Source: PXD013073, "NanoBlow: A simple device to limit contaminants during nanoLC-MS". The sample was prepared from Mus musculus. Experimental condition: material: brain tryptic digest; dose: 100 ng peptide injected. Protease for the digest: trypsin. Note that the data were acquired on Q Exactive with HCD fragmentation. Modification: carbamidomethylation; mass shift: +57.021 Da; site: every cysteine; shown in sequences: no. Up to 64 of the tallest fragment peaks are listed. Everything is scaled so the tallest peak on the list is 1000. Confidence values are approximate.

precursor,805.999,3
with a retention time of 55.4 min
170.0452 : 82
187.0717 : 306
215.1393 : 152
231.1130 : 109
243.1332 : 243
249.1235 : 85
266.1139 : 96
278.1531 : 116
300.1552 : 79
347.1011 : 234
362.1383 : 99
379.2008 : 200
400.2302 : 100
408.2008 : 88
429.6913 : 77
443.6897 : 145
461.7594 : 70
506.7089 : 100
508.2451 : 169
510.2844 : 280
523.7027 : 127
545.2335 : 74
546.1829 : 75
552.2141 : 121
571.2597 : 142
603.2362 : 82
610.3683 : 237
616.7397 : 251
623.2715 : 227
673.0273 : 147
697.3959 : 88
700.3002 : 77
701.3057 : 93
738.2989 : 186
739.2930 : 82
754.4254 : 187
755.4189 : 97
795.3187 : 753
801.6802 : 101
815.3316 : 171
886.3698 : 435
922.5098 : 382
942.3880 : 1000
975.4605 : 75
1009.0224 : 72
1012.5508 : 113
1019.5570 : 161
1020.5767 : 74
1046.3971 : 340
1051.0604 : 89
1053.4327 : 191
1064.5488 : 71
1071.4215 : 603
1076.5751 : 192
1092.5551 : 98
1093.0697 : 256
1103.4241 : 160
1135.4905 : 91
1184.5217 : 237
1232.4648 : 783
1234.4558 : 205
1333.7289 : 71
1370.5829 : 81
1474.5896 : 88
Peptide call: GGGVHYEDACGELEFGDDETMK
Match probability: 99%
PTMs: only the fixed ones | Molecular formula: C100H146N26O40S2 | Theoretical neutral mass: 2414.9631 Da | Intensity explained: 65% | Bonds covered: 16 of 21 | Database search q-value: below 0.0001 | Residues whose order the peaks leave open: G1-H5, M21-K22
Assigned peaks: y2 (278.1531), y3 (379.2008), y4 (508.2451), y5 (623.2715), y6 (738.2989), y7 (795.3187), y8 (942.3880), y9 (1071.4215), y10 (1184.5217), y12 (1370.5829), b5 (408.2008), b6 (571.2597), b7 (700.3002), b8 (815.3316), b9 (886.3698), b9(2+) (443.6897), b10 (1046.3971), b10(2+) (523.7027), b11 (1103.4241), b11(2+) (552.2141), b12 (1232.4648), b12(2+) (616.7397), b14 (1474.5896), y9-H2O (1053.4327), internal-DA (187.0717), internal-EL-CO (215.1393), internal-EL (243.1332), internal-GEL (300.1552), internal-DAC (347.1011), internal-ETM (362.1383)